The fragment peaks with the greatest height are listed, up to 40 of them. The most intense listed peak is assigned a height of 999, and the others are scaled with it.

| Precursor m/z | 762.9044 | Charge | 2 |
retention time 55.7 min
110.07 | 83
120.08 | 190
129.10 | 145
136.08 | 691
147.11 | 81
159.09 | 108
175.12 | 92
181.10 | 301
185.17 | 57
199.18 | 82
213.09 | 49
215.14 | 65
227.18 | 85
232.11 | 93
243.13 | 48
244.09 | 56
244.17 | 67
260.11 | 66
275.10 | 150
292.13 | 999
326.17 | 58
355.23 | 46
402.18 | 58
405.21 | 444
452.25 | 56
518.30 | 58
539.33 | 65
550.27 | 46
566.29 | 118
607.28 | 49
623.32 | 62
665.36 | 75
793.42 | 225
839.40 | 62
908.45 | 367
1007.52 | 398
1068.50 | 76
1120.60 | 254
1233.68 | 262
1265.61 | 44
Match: YQLLVDGAVNSFAK, very strong, 99%
PTMs: none
Monoisotopic mass: 1523.7984 Da
Precursor mass error: -2.7 ppm
Intensity explained: 76%
Cleavages seen: 9 of 13
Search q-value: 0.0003
Observed mass: 1523.794 Da
Residues whose order the peaks leave open: Y1-Q2, G7-A8, S11-A13
Identified fragments: 147.11 is y1 | 452.25 is y4 | 566.29 is y5 | 665.36 is y6 | 793.42 is y8 | 908.45 is y9 | 1007.52 is y10 | 1120.60 is y11 | 1233.68 is y12 | 292.13 is b2 | 405.21 is b3 | 518.30 is b4 | 129.10 is y1-H2O | 275.10 is b2-NH3 | 199.18 is int(LL-CO) | 227.18 is int(LL) | 244.09 is int(DGA) | 355.23 is int(QLL) | 120.08 is F immonium | 136.08 is Y immonium

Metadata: The sample material stems from Psylliodes chrysocephalus. Recorded for this sample: material: whole body, adult females (pool of 4). Proteins were cut into peptides with trypsin. Instrument: Q Exactive (fragmentation by HCD).